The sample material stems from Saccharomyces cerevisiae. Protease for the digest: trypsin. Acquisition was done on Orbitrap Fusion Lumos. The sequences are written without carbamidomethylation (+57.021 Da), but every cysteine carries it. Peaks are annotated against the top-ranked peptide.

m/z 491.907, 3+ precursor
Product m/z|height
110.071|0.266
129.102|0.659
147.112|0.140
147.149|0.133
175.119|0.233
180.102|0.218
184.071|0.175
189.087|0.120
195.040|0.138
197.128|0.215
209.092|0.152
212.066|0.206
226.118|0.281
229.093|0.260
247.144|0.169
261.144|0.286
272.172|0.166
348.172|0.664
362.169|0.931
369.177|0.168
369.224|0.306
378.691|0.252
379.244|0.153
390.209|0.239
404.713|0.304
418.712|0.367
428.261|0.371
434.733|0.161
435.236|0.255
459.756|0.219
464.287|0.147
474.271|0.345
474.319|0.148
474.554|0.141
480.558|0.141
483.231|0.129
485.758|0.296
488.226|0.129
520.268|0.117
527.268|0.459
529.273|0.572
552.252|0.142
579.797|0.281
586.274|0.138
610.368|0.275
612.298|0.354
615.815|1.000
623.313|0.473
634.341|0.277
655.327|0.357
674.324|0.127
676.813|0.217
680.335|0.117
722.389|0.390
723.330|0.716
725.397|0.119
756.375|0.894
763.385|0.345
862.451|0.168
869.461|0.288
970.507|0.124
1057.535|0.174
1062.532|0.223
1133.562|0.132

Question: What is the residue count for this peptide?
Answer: Residues: 13.

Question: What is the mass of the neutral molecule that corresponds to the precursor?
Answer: Result 1472.699 Da; calc: (m/z − 1.00728) × 3.

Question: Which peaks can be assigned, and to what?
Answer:
| m/z | ion |
|---|---|
| 175.12 | y1 +R |
| 390.21 | y3 +SQ |
| 527.27 | y4 +H |
| 655.33 | y5 +Q |
| 756.38 | y6 +T |
| 378.69 | y6^2 |
| 869.46 | y7 +I |
| 435.24 | y7^2 |
| 970.51 | y8 +T |
| 485.76 | y8^2 |
| 1057.54 | y9 +S |
| 529.27 | y9^2 |
| 579.80 | y10^2 +T |
| 623.31 | y11^2 +S |
| 680.34 | y12^2 +N |
| 229.09 | b2 +NN |
| 586.27 | b11^2 |
| 520.27 | y9-18^2 |
| 212.07 | b2-17 |
| 110.07 | imm H |

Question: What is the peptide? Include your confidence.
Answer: NNSTSTITQHSQR (confidence 0.99)

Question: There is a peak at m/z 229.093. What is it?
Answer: m/z 229.093 = b2; the first 2 residues (NN), charge 1+.

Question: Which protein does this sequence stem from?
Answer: CRE-binding bZIP protein SKO1 (SKO1, Q02100), residues 52 to 64.

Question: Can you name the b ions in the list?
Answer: b2 and b11.

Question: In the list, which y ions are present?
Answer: y1, y3, y4, y5, y6, y7, y8, y9, y10, y11 and y12.